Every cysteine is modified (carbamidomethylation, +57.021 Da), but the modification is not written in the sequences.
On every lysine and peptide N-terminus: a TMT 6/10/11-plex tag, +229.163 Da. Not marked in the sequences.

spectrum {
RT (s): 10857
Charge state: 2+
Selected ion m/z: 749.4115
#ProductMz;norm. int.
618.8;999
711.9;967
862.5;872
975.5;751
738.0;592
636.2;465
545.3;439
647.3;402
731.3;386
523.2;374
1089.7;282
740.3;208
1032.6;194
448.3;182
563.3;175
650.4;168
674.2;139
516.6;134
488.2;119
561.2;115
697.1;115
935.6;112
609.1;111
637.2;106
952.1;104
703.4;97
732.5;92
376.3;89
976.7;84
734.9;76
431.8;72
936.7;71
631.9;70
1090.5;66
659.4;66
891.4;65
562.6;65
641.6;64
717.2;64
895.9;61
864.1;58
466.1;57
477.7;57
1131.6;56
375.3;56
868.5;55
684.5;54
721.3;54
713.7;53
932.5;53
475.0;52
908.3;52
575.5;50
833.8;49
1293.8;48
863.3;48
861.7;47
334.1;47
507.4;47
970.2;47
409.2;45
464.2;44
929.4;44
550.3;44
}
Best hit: SFVSVILGGFGEG (confidence 0.99)
Molecular formula: C67[13C]4H109N14[15N]O20 | Calculated mass: 1496.8078 Da | Backbone bonds with an ion: 8 of 12 | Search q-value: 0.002 | Protein: NAD(P) transhydrogenase, mitochondrial (PAPYR_8461, B0F474) | Protein positions: 299-311 | Taxon: Paratrimastix pyriformis | Cleavage: one end was not made by the enzyme | Order not fixed by the main ion series: S1-F2, V5-I6, F10-G11, E12-G13
Ion assignments: [(409.2, "y4"), (448.3, "y5-H2O"), (464.2, "b2"), (466.1, "y5"), (523.2, "y6"), (545.3, "b3-H2O"), (563.3, "b3"), (636.2, "y7"), (637.2, "y7 iso1"), (650.4, "b4"), (740.3, "precursor-H2O²⁺"), (862.5, "b6"), (935.6, "y10"), (936.7, "y10 iso1"), (975.5, "b7"), (1032.6, "b8"), (1089.7, "b9"), (1090.5, "b9 iso1"), (1293.8, "b11")]

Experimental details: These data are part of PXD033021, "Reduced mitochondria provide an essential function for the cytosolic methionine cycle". Species: Paratrimastix pyriformis. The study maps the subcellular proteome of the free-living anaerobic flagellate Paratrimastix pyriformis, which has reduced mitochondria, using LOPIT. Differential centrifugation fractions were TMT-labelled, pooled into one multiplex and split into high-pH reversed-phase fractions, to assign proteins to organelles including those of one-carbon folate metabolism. Sample details: material: cells; tmt channels: differential centrifugation subcellular fractions (LOPIT). The proteins underwent trypsin digestion. Instrument: Orbitrap Fusion (fragmentation by CID). Fragment tolerance: 0.5 m/z.